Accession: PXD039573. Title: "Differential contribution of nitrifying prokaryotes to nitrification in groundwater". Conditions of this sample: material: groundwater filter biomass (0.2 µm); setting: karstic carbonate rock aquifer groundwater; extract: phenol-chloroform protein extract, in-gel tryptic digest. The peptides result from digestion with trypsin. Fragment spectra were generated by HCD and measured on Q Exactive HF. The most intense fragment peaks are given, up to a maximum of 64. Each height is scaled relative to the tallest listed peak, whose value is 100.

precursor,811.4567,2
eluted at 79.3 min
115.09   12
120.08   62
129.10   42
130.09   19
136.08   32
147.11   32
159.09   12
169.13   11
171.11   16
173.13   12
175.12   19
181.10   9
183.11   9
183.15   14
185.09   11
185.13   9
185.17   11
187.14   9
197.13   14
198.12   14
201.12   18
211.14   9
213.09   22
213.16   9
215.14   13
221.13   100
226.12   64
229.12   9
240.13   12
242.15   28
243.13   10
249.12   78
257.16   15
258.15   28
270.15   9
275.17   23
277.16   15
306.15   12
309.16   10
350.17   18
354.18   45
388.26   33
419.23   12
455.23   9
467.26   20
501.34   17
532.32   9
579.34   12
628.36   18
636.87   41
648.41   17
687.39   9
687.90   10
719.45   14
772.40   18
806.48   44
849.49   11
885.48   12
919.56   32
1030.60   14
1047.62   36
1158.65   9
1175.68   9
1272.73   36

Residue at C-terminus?
K, that is, lysine.

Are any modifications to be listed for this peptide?
Negative.

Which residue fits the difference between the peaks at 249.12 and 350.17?
The distance between the peaks is 101.05, which fits the residue mass of threonine (T), 101.05.

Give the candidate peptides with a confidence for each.
1) TFTPQQISAFILQK | 0.99

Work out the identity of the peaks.
120.08 (F immonium); 129.10 (y1-H2O); 130.09 (y1-NH3); 147.11 (y1); 173.13 (int IS-CO); 183.11 (int IS-H2O); 198.12 (int PQ-CO); 201.12 (int IS); 221.13 (a2); 226.12 (int PQ); 242.15 (int QI); 249.12 (b2); 257.16 (y2-H2O); 258.15 (y2-NH3); 275.17 (y2); 306.15 (int SAF); 350.17 (b3); 354.18 (int PQQ); 388.26 (y3); 419.23 (int ISAF); 455.23 (int TPQQ); 467.26 (int PQQI); 501.34 (y4); 579.34 (y10-H2O++); 628.36 (y11-NH3++); 636.87 (y11++); 648.41 (y5); 687.39 (y12++); 687.90 (y12++ isotope); 719.45 (y6); 806.48 (y7); 919.56 (y8); 1030.60 (y9-NH3); 1047.62 (y9); 1158.65 (y10-NH3); 1175.68 (y10); 1272.73 (y11)

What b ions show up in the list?
b2 and b3.

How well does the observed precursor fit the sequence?
Expected m/z 811.4510; deviation +7.0 ppm.